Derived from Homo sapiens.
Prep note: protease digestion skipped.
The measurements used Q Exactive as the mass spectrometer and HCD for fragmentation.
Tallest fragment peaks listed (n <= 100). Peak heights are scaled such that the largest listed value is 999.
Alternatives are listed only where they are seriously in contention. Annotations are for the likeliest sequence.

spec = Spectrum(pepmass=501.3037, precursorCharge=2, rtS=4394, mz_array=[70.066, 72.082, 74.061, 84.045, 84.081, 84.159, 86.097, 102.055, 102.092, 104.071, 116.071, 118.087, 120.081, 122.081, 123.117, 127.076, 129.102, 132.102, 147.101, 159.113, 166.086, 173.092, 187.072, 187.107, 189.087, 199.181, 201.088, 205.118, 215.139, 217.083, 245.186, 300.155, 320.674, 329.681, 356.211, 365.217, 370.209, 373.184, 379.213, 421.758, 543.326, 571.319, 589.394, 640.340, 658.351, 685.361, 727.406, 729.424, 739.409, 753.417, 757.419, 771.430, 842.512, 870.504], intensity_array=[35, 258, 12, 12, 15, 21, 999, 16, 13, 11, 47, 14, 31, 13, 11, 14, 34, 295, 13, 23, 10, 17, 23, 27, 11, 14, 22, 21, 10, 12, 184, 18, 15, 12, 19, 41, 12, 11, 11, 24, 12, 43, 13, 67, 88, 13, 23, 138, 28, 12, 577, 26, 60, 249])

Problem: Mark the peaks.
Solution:
72.082,Imm-V
84.045,Imm-E-18
86.097,Imm-L/I
102.055,Imm-E
132.102,y1
159.113,int. VS-28
187.107,int. VS
189.087,a2
217.083,b2
245.186,y2
320.674,b6-18^2
329.681,b6^2
370.209,b7-18^2
373.184,b3
379.213,b7^2
543.326,a5
571.319,b5
640.340,b6-18
658.351,b6
729.424,a7
739.409,b7-18
757.419,b7
842.512,a8
870.504,b8

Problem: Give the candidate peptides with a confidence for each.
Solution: SERVVSVLL, 99%

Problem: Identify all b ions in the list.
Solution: b2, b3, b5, b6, b7 and b8.

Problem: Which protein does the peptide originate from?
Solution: Succinate dehydrogenase [ubiquinone] cytochrome b small subunit, mitochondrial (SDHD, O14521), residues 68 to 76.